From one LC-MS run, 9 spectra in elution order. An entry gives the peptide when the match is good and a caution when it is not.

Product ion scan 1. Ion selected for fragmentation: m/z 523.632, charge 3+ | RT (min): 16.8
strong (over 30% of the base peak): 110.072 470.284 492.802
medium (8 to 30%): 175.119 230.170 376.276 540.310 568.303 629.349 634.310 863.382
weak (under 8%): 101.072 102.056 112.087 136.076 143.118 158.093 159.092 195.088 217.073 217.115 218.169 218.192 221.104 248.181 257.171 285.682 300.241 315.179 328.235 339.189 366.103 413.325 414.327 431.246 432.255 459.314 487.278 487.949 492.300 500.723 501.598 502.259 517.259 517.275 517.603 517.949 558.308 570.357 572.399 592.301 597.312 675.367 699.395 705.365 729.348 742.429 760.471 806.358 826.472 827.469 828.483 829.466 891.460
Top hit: [TMT6plex]-EQAALQEGHK[TMT6plex]
Assignment confidence: very strong, 99%
Mods: a TMT 6/10/11-plex tag on the N-terminus and a TMT 6/10/11-plex tag on K10
Chemical formula: C62[13C]8H115N17[15N]2O21
Explained intensity: 32%
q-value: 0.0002
Neutral mass: 1567.874 Da
Labelled peaks: 110.072 = imm. H; 376.276 = y1+; 230.170 = intact tag; 629.349 = b4+; 742.429 = b5+; 570.357 = y3+; 558.308 = b3+; 101.072 = imm. Q; 257.171 = y2++; 699.395 = y4+; 827.469 = y5+; 285.682 = y3++; 487.278 = b2+; 517.949 = p-NH3+++; 597.312 = b9++; 102.056 = imm. E

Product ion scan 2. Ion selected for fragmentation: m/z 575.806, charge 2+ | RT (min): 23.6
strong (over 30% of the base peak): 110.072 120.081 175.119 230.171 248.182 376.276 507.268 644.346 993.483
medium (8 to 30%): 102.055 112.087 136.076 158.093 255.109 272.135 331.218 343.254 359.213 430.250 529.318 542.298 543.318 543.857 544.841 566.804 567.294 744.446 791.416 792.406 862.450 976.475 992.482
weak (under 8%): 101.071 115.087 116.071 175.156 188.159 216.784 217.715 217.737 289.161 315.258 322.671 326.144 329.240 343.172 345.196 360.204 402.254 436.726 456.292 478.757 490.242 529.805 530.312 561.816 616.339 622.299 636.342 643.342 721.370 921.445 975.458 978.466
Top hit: [TMT6plex]-EAVDFANR
Assignment confidence: very strong, 99%
Mods: a TMT 6/10/11-plex tag on the N-terminus
Chemical formula: C47[13C]4H80N13[15N]O16
Explained intensity: 58%
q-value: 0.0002
Neutral mass: 1149.597 Da
Labelled peaks: 644.346 = b4+; 507.268 = y4+; 230.171 = intact tag; 175.119 = y1+; 120.081 = imm. F; 792.406 = y7+; 791.416 = b5+; 359.213 = b1+; 272.135 = y2-NH3+; 158.093 = y1-NH3+; 567.294 = p-NH3++; 430.250 = b2+; 112.087 = imm. R-NH3; 529.318 = b3+; 862.450 = b6+; 331.218 = a1+; 566.804 = p-H2O++; 102.055 = imm. E; 490.242 = y4-NH3+; 721.370 = y6+; 402.254 = a2+; 622.299 = y5+; 343.172 = y3-NH3+; 360.204 = y3+; 289.161 = y2+

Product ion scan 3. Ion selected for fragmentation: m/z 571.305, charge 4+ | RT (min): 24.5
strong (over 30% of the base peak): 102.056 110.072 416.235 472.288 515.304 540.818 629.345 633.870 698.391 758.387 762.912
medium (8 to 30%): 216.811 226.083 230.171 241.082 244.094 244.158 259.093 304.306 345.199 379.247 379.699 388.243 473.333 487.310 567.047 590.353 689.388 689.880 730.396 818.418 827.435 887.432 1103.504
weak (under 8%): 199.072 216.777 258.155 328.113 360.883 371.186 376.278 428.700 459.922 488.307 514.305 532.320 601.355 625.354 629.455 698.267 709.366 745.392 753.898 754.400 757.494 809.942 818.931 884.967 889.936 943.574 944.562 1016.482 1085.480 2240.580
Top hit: [TMT6plex]-DAVNEEESVHWQRPK[TMT6plex]
Assignment confidence: very strong, 99%
Mods: a TMT 6/10/11-plex tag on the N-terminus and a TMT 6/10/11-plex tag on K15
Chemical formula: C94[13C]8H158N26[15N]2O31
Explained intensity: 86%
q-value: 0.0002
Neutral mass: 2281.191 Da
Labelled peaks: 102.056 = imm. E; 515.304 = b3+; 416.235 = b2+; 629.345 = b4+; 540.818 = y6++; 698.391 = y9++; 633.870 = y8++; 758.387 = b5+; 472.288 = y5++; 762.912 = y10++; 110.072 = imm. H; 473.333 = y2+; 590.353 = y7++; 887.432 = b6+; 827.435 = y11++; 689.388 = y9-H2O++; 345.199 = b1+; 230.171 = intact tag; 689.880 = y9-NH3++; 487.310 = a3+; 379.247 = y4++; 244.094 = internal NE; 259.093 = internal EE; 241.082 = internal EE-H2O; 388.243 = a2+; 1103.504 = b8+; 730.396 = a5+; 818.418 = y11-H2O++; 567.047 = p-NH3++++; 226.083 = internal NE-H2O; 360.883 = y6+++; 1016.482 = b7+; 754.400 = y10-NH3++; 943.574 = y5+; 818.931 = y11-NH3++; 753.898 = y10-H2O++; 625.354 = y8-NH3++; 601.355 = a4+; 376.278 = y1+; 757.494 = y4+

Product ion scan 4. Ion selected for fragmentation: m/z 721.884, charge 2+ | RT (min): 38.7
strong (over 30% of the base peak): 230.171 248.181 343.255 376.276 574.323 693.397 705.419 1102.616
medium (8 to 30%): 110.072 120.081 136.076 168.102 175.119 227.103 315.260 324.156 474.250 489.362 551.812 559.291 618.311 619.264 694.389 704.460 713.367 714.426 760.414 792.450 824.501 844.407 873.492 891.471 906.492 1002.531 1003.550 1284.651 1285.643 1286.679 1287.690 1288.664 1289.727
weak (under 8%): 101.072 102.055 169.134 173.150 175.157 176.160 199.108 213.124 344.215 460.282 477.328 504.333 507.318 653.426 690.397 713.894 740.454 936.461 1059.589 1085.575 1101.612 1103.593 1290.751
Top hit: [TMT6plex]-NC[Carbamidomethyl]DGFLMK[TMT6plex]
Assignment confidence: strong, 90%
Mods: a TMT 6/10/11-plex tag on the N-terminus, carbamidomethylation on C2 and a TMT 6/10/11-plex tag on K8
Chemical formula: C57[13C]8H105N13[15N]2O17S2
Explained intensity: 22%
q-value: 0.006
Neutral mass: 1441.753 Da
Labelled peaks: 230.171 = intact tag; 376.276 = y1+; 619.264 = b3+; 120.081 = imm. F; 824.501 = y5+; 713.367 = p-NH3++; 344.215 = b1+; 507.318 = y2+; 936.461 = b6+

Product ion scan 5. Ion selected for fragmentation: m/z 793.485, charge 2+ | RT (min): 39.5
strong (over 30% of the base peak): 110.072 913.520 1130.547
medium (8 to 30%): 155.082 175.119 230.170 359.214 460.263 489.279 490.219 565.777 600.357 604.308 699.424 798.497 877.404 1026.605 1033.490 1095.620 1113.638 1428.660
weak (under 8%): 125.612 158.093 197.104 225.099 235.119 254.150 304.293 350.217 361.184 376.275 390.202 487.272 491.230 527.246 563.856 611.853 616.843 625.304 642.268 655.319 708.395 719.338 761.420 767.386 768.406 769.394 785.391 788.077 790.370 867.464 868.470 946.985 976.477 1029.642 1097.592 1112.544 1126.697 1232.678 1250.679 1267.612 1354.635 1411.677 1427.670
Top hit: [TMT6plex]-ETPPAALITSK[TMT6plex]
Assignment confidence: strong, 90%
Mods: a TMT 6/10/11-plex tag on the N-terminus and a TMT 6/10/11-plex tag on K11
Chemical formula: C66[13C]8H126N14[15N]2O21
Explained intensity: 8%
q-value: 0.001
Neutral mass: 1584.955 Da
Labelled peaks: 230.170 = intact tag; 359.214 = b1+; 460.263 = b2+; 1126.697 = y9+; 376.275 = y1+; 563.856 = y9++; 1029.642 = y8+
Likely also present: [TMT6plex]-EQIVVDLSHPGVSADDQVSR, 3+, precursor 794.09. Ions: 175.119 = y1+; 487.272 = b2+; 489.279 = y4+; 600.357 = b3+; 604.308 = y5+; 699.424 = b4+; 790.370 = y7+; 798.497 = b5+; 877.404 = y8+; 913.520 = b6+; 1026.605 = b7+; 1033.490 = y10+; 1113.638 = b8+; 1130.547 = y11+; 1354.635 = y13+

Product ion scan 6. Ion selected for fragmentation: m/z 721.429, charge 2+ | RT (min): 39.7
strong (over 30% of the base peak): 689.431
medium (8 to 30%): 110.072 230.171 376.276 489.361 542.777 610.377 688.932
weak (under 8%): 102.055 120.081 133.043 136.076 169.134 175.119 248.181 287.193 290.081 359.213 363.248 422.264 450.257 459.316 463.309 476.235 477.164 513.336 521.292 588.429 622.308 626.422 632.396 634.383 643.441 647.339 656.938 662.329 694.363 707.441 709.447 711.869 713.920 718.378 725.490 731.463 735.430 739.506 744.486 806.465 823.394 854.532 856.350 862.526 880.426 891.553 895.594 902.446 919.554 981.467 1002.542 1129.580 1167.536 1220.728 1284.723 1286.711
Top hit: [TMT6plex]-GYALTAIM[Oxidation]K[TMT6plex]
Assignment confidence: moderate, 80%
Could also be: [TMT6plex]-GYAITALM[Oxidation]K[TMT6plex] - very weak, 10%
The I/L forms fit the peaks equally well.
Neutral mass: 1440.843 Da
Labelled peaks, taking the likeliest candidate: 689.431 = p-CH4SO++; 376.276 = y1+; 230.171 = intact tag; 806.465 = b6+; 459.316 = y2-CH4SO+; 521.292 = b3+; 891.553 = a7+; 634.383 = b4+; 919.554 = b7+; 744.486 = y5-CH4SO+; 136.076 = imm. Y; 450.257 = b2+; 735.430 = b5+; 287.193 = b1+; 643.441 = y4-CH4SO+; 422.264 = a2+; 707.441 = y4+
Likely also present: [TMT6plex]-TSFEEGTGEC[Carbamidomethyl]EVFSK[TMT6plex], 3+, precursor 722.36. Ions: 463.309 = y2+; 610.377 = y3+; 694.363 = b4+; 709.447 = y4+; 880.426 = b6+; 1167.536 = b9+

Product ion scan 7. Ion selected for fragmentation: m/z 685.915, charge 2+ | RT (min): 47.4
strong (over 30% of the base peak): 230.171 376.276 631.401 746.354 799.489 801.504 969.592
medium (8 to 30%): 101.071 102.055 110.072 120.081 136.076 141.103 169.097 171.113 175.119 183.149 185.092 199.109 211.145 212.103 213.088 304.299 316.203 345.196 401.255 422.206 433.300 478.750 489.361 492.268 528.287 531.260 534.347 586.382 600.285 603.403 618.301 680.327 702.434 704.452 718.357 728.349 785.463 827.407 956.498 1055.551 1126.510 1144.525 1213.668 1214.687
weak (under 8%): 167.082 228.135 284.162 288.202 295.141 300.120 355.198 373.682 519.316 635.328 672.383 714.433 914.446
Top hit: [TMT6plex]-AEELLIQLGR
Assignment confidence: moderate, 65%
Neutral mass: 1369.815 Da
Labelled peaks: 230.171 = intact tag; 175.119 = y1+; 785.463 = b5+; 102.055 = imm. E; 101.071 = imm. Q; 672.383 = b4+

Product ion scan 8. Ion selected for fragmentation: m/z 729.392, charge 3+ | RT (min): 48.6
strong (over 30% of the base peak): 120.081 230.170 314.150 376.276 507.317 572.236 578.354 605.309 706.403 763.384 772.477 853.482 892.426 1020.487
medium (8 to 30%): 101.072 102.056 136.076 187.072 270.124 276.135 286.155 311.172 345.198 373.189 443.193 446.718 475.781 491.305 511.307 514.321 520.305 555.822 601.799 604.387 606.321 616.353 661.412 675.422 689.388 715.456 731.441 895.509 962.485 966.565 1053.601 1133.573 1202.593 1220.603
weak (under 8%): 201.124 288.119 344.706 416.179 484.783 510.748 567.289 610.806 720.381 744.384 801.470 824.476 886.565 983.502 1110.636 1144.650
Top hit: [TMT6plex]-DPYTGEQISLFQAMK[TMT6plex]
Assignment confidence: very strong, 99%
Mods: a TMT 6/10/11-plex tag on the N-terminus and a TMT 6/10/11-plex tag on K15
Chemical formula: C93[13C]8H158N20[15N]2O29S
Explained intensity: 56%
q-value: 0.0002
Neutral mass: 2185.154 Da
Labelled peaks: 376.276 = y1+; 507.317 = y2+; 578.354 = y3+; 1020.487 = b7+; 853.482 = y5+; 892.426 = b6+; 120.081 = imm. F; 605.309 = b3+; 763.384 = b5+; 230.170 = intact tag; 1202.593 = b9-H2O+; 345.198 = b1+; 187.072 = internal GE; 1053.601 = y7+; 101.072 = imm. Q; 689.388 = y4-NH3+; 276.135 = internal FQ; 102.056 = imm. E; 966.565 = y6+; 1220.603 = b9+; 1133.573 = b8+; 136.076 = imm. Y; 288.119 = internal TGE; 201.124 = internal IS; 416.179 = internal TGEQ

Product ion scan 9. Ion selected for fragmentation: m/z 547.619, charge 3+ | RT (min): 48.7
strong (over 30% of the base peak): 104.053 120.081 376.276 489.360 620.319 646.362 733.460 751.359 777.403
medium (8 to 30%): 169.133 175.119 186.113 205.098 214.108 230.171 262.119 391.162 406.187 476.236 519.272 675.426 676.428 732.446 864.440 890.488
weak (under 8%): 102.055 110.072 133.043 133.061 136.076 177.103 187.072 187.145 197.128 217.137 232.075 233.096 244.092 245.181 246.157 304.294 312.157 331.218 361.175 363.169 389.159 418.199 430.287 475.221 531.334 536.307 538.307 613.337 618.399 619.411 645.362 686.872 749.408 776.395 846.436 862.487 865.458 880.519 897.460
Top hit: [TMT6plex]-TVTDMLMTIC[Carbamidomethyl]AR
Assignment confidence: very strong, 99%
Mods: a TMT 6/10/11-plex tag on the N-terminus and carbamidomethylation on C10
Chemical formula: C65[13C]4H122N17[15N]O21S3
Explained intensity: 46%
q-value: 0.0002
Neutral mass: 1639.835 Da
Labelled peaks: 646.362 = b4+; 777.403 = b5+; 620.319 = y5+; 104.053 = imm. M; 751.359 = y6+; 890.488 = b6+; 519.272 = y4+; 406.187 = y3+; 230.171 = intact tag; 175.119 = y1+; 864.440 = y7+; 389.159 = y3-NH3+; 430.287 = b2+; 749.408 = a5+; 846.436 = y7-H2O+; 246.157 = y2+; 331.218 = b1+; 133.043 = imm. C(cam); 232.075 = internal C[Carbamidomethyl]A; 531.334 = b3+; 233.096 = internal MT; 862.487 = a6+

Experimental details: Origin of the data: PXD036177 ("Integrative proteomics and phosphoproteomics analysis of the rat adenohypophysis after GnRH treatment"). The sample was taken from Rattus norvegicus. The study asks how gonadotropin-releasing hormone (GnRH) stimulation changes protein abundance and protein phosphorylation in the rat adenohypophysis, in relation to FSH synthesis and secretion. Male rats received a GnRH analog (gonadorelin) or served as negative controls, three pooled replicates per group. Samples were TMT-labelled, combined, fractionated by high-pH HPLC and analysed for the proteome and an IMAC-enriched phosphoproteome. Recorded for this sample: material: adenohypophysis; multiplexed conditions: negative control and GnRH (gonadorelin) treated. Proteolysis: trypsin. Note that the data were acquired on Q Exactive HF with HCD fragmentation.